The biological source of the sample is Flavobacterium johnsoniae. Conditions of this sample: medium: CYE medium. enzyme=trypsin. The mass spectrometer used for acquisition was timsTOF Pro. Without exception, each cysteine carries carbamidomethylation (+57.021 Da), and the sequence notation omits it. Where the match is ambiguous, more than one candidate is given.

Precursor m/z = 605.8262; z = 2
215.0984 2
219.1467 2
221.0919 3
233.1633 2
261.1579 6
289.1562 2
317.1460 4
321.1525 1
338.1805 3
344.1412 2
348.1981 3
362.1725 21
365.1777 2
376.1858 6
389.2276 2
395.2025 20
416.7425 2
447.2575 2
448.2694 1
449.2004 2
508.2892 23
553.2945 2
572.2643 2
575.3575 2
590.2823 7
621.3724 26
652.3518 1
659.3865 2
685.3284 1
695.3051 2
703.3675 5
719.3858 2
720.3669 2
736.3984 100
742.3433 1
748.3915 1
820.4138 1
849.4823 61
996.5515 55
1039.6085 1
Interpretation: DVFIDLLGYR 99%
Mods: none
Matched intensity: 89%
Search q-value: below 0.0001
Fragment assignments:
215.0984 2 n/a
219.1467 2 n/a
221.0919 3 internal GY
233.1633 2 internal FI-CO
261.1579 6 internal FI
289.1562 2 n/a
317.1460 4 n/a
321.1525 1 y2-NH3
338.1805 3 y2
344.1412 2 n/a
348.1981 3 n/a
362.1725 21 b3
365.1777 2 n/a
376.1858 6 internal FID
389.2276 2 n/a
395.2025 20 y3
416.7425 2 n/a
447.2575 2 internal LLGY
448.2694 1 n/a
449.2004 2 n/a
508.2892 23 y4
553.2945 2 n/a
572.2643 2 b5-H2O
575.3575 2 n/a
590.2823 7 b5
621.3724 26 y5
652.3518 1 n/a
659.3865 2 n/a
685.3284 1 n/a
695.3051 2 n/a
703.3675 5 b6
719.3858 2 n/a
720.3669 2 n/a
736.3984 100 y6
742.3433 1 n/a
748.3915 1 n/a
820.4138 1 n/a
849.4823 61 y7
996.5515 55 y8
1039.6085 1 n/a